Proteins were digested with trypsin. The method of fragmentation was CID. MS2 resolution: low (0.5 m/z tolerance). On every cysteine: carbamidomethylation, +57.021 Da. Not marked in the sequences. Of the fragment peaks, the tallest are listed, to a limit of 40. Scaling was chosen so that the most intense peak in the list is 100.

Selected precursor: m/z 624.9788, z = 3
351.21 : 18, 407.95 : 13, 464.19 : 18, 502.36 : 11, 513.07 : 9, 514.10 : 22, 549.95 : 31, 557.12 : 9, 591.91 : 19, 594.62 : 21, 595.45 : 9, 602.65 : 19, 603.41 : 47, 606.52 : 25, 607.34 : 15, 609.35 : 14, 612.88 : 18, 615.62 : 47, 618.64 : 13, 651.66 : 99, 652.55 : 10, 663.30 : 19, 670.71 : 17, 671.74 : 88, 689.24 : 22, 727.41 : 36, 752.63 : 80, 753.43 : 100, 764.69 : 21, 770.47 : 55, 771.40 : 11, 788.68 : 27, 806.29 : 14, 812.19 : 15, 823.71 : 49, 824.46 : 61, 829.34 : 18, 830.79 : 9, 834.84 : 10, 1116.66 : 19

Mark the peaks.
y13^2 = 753.43 | y12^2 = 671.74 | y15^2 = 824.46 | y5 = 603.41 | y15^3 = 549.95 | y9^2 or b5-NH3 = 514.10 | y11^2 = 591.91 | b4-NH3 = 351.21 | b8-H2O = 829.34 | y8^2 = 464.19 | b10^2 = 502.36

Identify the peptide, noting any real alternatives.
QPAAYCGVVGMK[Label:13C(6)15N(2)]PTYGR[Label:13C(6)15N(4)]
ID confidence: 0.99

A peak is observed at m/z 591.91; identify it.
m/z 591.91 corresponds to y11^2, i.e. the last 11 residues (GVVGMKPTYGR), charge 2+.

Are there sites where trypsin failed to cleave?
Missed cleavages: none.

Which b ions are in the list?
b10.